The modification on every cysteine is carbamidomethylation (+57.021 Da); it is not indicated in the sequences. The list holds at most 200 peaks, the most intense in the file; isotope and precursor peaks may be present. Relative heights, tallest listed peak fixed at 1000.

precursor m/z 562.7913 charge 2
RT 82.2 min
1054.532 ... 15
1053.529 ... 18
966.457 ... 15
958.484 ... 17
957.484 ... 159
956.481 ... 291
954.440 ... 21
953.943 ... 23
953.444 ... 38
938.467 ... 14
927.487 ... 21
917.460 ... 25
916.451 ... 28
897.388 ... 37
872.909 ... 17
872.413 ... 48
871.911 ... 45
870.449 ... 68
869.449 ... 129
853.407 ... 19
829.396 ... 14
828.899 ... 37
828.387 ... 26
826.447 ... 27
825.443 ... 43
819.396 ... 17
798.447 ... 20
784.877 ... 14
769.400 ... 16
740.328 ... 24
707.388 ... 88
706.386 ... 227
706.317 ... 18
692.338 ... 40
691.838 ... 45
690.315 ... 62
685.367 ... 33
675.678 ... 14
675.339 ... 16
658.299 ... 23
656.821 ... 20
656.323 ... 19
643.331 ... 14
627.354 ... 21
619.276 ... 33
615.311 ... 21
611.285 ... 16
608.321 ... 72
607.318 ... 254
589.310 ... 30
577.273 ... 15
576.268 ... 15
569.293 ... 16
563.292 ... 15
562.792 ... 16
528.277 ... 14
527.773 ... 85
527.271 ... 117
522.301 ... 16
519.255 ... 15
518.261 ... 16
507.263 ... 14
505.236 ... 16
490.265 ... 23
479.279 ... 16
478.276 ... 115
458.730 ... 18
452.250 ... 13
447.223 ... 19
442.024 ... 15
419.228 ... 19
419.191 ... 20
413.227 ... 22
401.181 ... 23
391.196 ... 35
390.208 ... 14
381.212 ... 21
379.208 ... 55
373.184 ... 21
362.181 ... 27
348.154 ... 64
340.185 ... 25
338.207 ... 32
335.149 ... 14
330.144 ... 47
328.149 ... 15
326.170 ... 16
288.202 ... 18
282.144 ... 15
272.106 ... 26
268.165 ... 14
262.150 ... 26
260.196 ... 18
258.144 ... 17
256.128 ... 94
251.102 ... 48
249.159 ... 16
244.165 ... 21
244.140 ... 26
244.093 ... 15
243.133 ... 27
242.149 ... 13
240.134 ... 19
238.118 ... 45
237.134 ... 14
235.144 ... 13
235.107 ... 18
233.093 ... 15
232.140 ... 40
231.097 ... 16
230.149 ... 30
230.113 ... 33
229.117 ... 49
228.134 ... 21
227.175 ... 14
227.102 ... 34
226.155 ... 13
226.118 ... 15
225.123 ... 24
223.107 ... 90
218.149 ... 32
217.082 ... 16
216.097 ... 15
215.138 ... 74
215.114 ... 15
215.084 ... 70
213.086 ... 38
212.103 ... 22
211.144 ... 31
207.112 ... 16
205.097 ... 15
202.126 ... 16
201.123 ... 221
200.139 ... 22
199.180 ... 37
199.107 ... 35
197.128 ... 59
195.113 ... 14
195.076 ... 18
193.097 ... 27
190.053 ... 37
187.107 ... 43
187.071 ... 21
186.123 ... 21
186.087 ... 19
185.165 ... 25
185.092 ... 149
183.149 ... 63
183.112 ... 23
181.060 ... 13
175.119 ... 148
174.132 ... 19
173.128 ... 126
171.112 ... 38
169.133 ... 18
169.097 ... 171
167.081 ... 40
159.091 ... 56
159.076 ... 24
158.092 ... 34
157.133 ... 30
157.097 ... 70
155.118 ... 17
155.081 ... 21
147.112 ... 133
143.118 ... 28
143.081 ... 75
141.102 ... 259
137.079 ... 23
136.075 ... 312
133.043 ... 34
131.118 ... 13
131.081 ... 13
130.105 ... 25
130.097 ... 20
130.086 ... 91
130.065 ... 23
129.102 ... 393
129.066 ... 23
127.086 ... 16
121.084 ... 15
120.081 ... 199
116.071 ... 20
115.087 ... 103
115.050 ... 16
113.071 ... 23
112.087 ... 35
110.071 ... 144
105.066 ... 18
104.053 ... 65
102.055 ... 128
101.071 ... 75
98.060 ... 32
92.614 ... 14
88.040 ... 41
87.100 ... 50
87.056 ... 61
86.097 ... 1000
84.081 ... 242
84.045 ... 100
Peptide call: APSYVEVFGR, probability 0.99
Theoretical neutral mass: 1123.5662 Da
Precursor mass error: +1.6 ppm
Bond coverage: 9 of 9
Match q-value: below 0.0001
Protein: Ubiquitin protein ligase E3 component n-recognin 4 (UBR4, A0A671TLH6)
Location: 2323-2332
Species: Sparus aurata
Measured neutral mass: 1123.568 Da
Order taken from the database: none
Fragment annotation: y1 (175.119) | y2 (232.140) | y3 (379.208) | y4 (478.276) | y5 (607.318) | y6 (706.386) | y7 (869.449) | y8 (956.481) | y9 (1053.529) | y9^2+ (527.271) | b2 (169.097) | b3 (256.128) | b4 (419.191) | b5 (518.261) | y1-17 (158.092) | y2-17 (215.114) | y3-17 (362.181) | y5-18 (589.310) | y8-18 (938.467) | b3-18 (238.118) | b4-18 (401.181) | a2 (141.102) | a3 (228.134) | a4 (391.196) | a5 (490.265) | parent^2+ (562.792) | internal PSY-18 (330.144) | internal PSY (348.154) | internal PSYV (447.223) | internal PSYVE (576.268) | Imm-E-18 (84.045) | Imm-E (102.055) | Imm-R-17 (112.087) | Imm-F (120.081) | Imm-Y (136.075) | Imm-F 13C (121.084) | Imm-Y 13C (137.079) | y4 13C (479.279) | y9^2+ 13C (527.773) | y9^2+ 13C2 (528.277) | parent^2+ 13C (563.292) | y5 13C (608.321) | y6 13C (707.388) | y7 13C (870.449) | y8 13C (957.484) | y8 13C2 (958.484) | y9 13C (1054.532)

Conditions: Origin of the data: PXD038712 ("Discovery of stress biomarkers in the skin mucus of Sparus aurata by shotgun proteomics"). Material from Sparus aurata was analysed. Digestion was done with trypsin. The instrument was Q Exactive.